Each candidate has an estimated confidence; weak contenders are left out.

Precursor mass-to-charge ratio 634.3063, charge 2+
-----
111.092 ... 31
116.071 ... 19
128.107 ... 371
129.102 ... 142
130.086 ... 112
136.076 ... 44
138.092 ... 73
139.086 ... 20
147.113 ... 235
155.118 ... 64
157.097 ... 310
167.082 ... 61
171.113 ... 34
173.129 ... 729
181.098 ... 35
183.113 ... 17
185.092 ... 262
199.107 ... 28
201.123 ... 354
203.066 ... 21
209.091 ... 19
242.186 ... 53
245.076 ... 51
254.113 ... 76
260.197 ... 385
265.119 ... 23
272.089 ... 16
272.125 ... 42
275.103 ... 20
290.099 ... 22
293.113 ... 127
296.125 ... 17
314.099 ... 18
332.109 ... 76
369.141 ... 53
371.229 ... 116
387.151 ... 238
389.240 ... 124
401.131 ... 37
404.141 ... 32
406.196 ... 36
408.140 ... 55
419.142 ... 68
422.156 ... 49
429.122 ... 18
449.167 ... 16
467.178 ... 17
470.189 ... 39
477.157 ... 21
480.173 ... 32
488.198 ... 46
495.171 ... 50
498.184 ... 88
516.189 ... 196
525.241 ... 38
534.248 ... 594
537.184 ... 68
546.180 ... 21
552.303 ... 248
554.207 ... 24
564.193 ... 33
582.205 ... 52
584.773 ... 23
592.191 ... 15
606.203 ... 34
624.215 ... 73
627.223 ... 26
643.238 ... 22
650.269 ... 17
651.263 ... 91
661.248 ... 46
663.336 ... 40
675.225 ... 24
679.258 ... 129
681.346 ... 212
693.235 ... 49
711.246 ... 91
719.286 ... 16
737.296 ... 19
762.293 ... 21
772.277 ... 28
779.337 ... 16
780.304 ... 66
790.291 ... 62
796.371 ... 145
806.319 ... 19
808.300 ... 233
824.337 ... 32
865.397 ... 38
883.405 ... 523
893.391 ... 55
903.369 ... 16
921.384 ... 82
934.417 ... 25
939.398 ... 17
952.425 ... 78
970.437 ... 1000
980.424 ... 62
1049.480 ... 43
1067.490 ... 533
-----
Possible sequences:
#1 VTPSSDEYELK - 99%
Modifications: none
Calculated monoisotopic mass: 1266.5980 Da
Precursor error: +0.1 ppm
Explained intensity: 75%
Bonds covered: 10 of 10
Measured neutral mass: 1266.598 Da
Marked peaks: y(1)+ +K = 147.113; y(2)+ +L = 260.197; y(3)+ +E = 389.240; y(4)+ +Y = 552.303; y(5)+ +E = 681.346; y(6)+ +D = 796.371; y(7)+ +S = 883.405; y(8)+ +S = 970.437; y(9)+ +P = 1067.490; y(9)++ = 534.248; y(10)++ +T = 584.773; b(2)+ +VT = 201.123; y(1)-H2O+ = 129.102; y(1)-NH3+ = 130.086; y(2)-H2O+ = 242.186; y(3)-H2O+ = 371.229; y(5)-H2O+ = 663.336; y(7)-H2O+ = 865.397; y(8)-H2O+ = 952.425; y(9)-H2O+ = 1049.480; y(9)-H2O++ = 525.241; b(2)-H2O+ = 183.113; a(2)+ = 173.129; int PS-CO = 157.097; int PS-H2O = 167.082; int TP-CO = 171.113; int TP-H2O = 181.098; int PS = 185.092; int TP = 199.107; int SD = 203.066; int DE = 245.076; int PSS-H2O = 254.113; int EY-CO = 265.119; int SSD-H2O = 272.089; int PSS = 272.125; int EY-H2O = 275.103; int SSD = 290.099; int EY = 293.113; int SDE-H2O = 314.099; int SDE = 332.109; int PSSD = 387.151; int YEL = 406.196; int DEY = 408.140; int SSDE = 419.142; int EYE = 422.156; int SDEY = 495.171; int DEYE = 537.184; int PSSDEY = 679.258; imm Y = 136.076

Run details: Conditions of this sample: run type: standard. The fragments were produced by HCD. No biological sample was used; the peptides were synthesised.